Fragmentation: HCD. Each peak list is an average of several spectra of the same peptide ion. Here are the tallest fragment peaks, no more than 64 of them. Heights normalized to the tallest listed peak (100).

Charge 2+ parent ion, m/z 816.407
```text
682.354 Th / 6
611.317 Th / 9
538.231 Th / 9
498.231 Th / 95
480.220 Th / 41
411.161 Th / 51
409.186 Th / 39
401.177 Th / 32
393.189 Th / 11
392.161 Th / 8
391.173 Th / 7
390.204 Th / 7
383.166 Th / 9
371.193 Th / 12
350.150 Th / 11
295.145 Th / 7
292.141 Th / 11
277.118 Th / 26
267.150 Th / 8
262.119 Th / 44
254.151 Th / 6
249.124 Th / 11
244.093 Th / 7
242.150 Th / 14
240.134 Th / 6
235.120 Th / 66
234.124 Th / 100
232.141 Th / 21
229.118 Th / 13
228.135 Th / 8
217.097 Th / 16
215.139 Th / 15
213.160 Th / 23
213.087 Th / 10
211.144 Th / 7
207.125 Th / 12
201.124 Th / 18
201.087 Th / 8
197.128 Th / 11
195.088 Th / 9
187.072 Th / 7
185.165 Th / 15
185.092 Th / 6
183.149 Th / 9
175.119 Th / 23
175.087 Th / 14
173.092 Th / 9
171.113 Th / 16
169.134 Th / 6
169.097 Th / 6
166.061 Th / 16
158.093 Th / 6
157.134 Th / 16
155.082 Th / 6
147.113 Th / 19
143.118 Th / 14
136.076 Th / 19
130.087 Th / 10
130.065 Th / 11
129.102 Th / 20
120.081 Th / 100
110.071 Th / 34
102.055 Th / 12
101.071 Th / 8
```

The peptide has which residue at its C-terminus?
It is serine (S).

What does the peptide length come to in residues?
It has 15 residues.

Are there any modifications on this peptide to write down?
No.

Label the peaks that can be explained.
102.055 imm E, 110.071 imm H, 120.081 imm F, 143.118 internal-GI-CO, 171.113 internal-GI, 183.149 internal-IP-CO, 187.072 internal-EG, 195.088 internal-HG, 207.125 internal-PH-CO, 211.144 internal-IP, 234.124 a2, 235.120 internal-PH, 242.150 internal-GIA, 249.124 internal-FE-CO, 262.119 b2, 267.150 internal-FF-CO, 277.118 internal-FE, 292.141 internal-PHG, 295.145 internal-FF, 371.193 internal-EGIA, 383.166 y4-H2O, 390.204 internal-FEL, 391.173 b3-H2O, 392.161 b3-NH3, 393.189 internal-PHGT, 401.177 y4, 409.186 b3, 480.220 y5-H2O, 498.231 y5, 538.231 b4, 611.317 y6, 682.354 y7

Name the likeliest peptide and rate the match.
NFFELEGIAIPHGTS
Confidence: 99%